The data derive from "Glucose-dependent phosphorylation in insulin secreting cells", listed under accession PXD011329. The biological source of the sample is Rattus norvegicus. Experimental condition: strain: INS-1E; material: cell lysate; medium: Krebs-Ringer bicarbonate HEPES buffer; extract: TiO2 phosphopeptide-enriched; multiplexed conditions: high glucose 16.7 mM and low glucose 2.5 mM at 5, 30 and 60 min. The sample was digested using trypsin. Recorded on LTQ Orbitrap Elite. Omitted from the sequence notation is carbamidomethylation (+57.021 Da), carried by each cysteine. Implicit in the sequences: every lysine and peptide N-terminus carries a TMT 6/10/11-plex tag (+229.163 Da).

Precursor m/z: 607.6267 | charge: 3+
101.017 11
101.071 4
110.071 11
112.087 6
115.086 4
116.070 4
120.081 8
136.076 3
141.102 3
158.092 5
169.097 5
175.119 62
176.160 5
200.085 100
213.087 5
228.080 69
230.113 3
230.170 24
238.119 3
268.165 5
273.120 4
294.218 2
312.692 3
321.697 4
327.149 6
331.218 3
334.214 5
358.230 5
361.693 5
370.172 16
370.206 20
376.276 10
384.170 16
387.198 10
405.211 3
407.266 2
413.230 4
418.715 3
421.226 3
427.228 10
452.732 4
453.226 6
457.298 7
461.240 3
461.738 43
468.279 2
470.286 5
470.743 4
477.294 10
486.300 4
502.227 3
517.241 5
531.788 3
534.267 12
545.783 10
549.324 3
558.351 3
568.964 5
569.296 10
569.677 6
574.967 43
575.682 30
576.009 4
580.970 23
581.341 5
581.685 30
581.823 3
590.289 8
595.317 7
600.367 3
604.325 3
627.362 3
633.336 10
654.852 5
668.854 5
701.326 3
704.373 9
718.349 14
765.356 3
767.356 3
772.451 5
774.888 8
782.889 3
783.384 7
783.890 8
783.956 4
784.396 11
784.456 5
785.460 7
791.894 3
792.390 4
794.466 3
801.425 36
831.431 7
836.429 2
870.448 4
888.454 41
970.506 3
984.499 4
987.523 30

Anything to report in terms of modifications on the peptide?
Yes (phosphorylation on S6).

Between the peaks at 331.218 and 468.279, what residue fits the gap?
Gap: 137.061 | Match: histidine (H) | Residue mass: 137.059

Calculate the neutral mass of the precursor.
(m/z − 1.00728) × 3 = 1819.858 Da.

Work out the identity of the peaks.
175.119	y1 +R
387.198	y3 +PD
534.267	y4 +F
633.336	y5 +V
704.373	y6 +A
801.425	y7 +P
331.218	b1 +T
468.279	b2 +H
312.692	b3(2+) +R
370.206	b4(2+) +D
427.228	b5(2+) +N
158.092	y1-17
273.120	y2-17
370.172	y3-17
517.241	y4-17
784.396	y7-17
870.448	y8-98
361.693	b4-17(2+)
836.429	b5-17
418.715	b5-17(2+)
461.738	b6-98(2+)
545.783	b8-98(2+)
595.317	b9-98(2+)
668.854	b10-98(2+)
774.888	b12-98(2+)
574.967	precursor-98(3+)
268.165	int PAV
110.071	immonium H
112.087	immonium R-17
120.081	immonium F
230.170	tag ion

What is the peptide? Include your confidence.
THRDNS(ph)PAVFPDR, 99%

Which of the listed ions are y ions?
y1, y3, y4, y5, y6 and y7.

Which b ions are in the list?
b1, b2, b3, b4 and b5.